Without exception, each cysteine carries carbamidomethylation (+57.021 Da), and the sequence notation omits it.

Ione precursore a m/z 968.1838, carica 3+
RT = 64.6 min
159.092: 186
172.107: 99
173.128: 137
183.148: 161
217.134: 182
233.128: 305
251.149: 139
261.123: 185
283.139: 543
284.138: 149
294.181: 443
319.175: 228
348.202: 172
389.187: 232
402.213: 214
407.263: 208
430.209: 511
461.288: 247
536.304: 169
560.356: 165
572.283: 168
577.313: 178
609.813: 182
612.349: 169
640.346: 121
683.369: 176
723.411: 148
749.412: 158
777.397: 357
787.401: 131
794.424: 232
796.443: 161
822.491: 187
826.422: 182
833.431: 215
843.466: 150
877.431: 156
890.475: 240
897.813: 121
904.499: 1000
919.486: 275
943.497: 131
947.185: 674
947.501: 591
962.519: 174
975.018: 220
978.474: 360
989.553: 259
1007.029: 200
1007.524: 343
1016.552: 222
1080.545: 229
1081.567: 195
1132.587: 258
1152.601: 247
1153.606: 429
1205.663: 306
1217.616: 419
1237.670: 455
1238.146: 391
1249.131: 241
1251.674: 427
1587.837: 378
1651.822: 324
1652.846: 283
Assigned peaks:
y2 +FK	294.181
y3 +L	407.263
y4 +E	536.304
y5 +F	683.369
y7 +M(ox)L	943.497
y8 +H	1080.545
y9 +H	1217.616
y13	1651.822
y13++	826.422
y16++ +VYV	1007.029
b4	430.209
b6 +PI	640.346
b7 +H	777.397
b8 +I	890.475
b9 +V	989.553
b10 +Y	1152.601
b11 +V	1251.674
b15++	843.466
y8-CH4SO	1016.552
y9-CH4SO	1153.606
y13-CH4SO	1587.837
y13-CH4SO++	794.424
y16-CH4SO++	975.018
b3-H2O	284.138
a2	217.134
a4	402.213
a6	612.349
a7	749.412
prec-NH3+++	962.519
PGQ internal	283.139
PIH internal	348.202
PIHI internal	461.288
PIHIV internal	560.356
PIHIVY internal	723.411
y16++ M+1	1007.524
Candidates:
  FPGQPIHIVYVPSHLHHM(ox)LFELFK | 0.99
Modified residues: oxidation on M18; Molecular formula: C141H204N34O31S; Theoretical neutral mass: 2901.5152 Da; Intensity explained: 52%; Cleavages seen: 14 of 23; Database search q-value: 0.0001; Protein match: [Pyruvate dehydrogenase (acetyl-transferring)] kinase isozyme 4, mitochondrial (Pdk4, O70571); Location: 234-257; Species: Mus musculus; Neutral mass: 2901.530 Da; Order not shown by the fragments: F1-Q4, P5-I6, P12-L15, M18-L19, F23-K24

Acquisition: Sampled organism(s): Mus musculus. Experimental condition: material: tibialis anterior muscle (pooled); extract: diGly (K-ε-GG) ubiquitin remnant peptide enrichment. The digest was prepared with trypsin. Data were collected with HCD fragmentation on Orbitrap Fusion Lumos.